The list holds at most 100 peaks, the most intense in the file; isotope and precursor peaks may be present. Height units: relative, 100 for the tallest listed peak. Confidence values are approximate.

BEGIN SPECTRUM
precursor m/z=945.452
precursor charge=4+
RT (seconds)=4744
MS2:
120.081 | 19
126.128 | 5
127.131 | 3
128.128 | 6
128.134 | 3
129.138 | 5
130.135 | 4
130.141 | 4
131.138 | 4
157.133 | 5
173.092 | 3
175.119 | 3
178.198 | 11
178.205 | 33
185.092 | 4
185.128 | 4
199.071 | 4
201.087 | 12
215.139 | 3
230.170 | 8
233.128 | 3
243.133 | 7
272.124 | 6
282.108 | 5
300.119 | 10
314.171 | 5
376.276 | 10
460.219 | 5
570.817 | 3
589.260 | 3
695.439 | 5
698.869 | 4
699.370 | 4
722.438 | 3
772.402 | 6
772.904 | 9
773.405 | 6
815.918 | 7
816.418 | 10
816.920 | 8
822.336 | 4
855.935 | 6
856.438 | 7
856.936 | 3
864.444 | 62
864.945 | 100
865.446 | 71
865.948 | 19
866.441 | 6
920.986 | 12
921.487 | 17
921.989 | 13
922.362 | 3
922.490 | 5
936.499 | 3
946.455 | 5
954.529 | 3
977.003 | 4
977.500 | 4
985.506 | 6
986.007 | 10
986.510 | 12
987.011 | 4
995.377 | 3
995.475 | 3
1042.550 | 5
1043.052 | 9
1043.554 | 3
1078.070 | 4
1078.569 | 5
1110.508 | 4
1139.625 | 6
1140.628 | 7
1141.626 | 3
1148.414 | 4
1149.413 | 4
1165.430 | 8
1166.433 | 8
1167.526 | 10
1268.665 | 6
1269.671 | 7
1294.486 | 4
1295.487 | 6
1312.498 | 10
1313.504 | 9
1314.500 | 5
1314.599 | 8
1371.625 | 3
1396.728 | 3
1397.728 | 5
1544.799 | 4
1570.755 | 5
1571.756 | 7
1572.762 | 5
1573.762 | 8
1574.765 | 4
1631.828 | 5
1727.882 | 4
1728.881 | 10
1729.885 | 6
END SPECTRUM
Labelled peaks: y1+ (376.276); y3+ (695.439); y7+ (1139.625); y8+ (1268.665); y9+ (1396.728); y9++ (698.869); y10++ (772.402); y11++ (815.918); y12+ (1727.882); y12++ (864.444); y13++ (920.986); y14++ (985.506); b10+ (1165.430); b11+ (1312.498); y5-NH3+ (936.499); y12-NH3++ (855.935); b2-H2O+ (199.071); b3-H2O+ (300.119); b10-NH3+ (1148.414); b11-H2O+ (1294.486); AEA internal (272.124); IAE internal (314.171); PSFQ internal (460.219); PSFQE internal (589.260); Imm-F (120.081); intact tag (230.170); reporter (126.128); reporter (127.131); reporter (128.128); reporter (128.134); reporter (129.138); reporter (130.135); reporter (130.141); reporter (131.138); y9++ iso1 (699.370); y10++ iso1 (772.904); y10++ iso2 (773.405); y11++ iso1 (816.418); y11++ iso2 (816.920); y12-NH3++ iso1 (856.438); y12-NH3++ iso2 (856.936); y12++ iso1 (864.945); y12++ iso2 (865.446); y12++ iso3 (865.948); y13++ iso1 (921.487); y13++ iso2 (921.989); y13++ iso3 (922.490); y14++ iso1 (986.007); y14++ iso2 (986.510); y14++ iso3 (987.011); y7+ iso1 (1140.628); y7+ iso2 (1141.626); b10-NH3+ iso1 (1149.413); b10+ iso1 (1166.433); y8+ iso1 (1269.671); b11-H2O+ iso1 (1295.487); b11+ iso1 (1313.504); b11+ iso2 (1314.500)
Sequence: DTTLDC[Carbamidomethyl]NTDEFIAEALELPSFQESVEEYRK[TMT6plex]
Confidence: 99%
Other contenders: none in contention
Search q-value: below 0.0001; Protein match: Zinc phosphodiesterase ELAC protein 2 (Elac2, Q80Y81); Species: Mus musculus

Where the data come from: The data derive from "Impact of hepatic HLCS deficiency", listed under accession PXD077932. The sample analysed here came from Mus musculus. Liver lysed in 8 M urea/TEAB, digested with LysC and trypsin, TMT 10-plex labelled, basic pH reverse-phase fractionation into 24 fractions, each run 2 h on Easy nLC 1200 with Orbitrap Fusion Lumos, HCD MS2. Sample conditions: run type: fraction series; material: liver; genotype: Hlcs floxed; time: 24 h fasted; tmt mix: eGFP-injected control and iCre-injected Hlcs liver knockout; fraction: 20. Digestion: trypsin. Note that the data were acquired on Orbitrap Fusion Lumos with HCD fragmentation.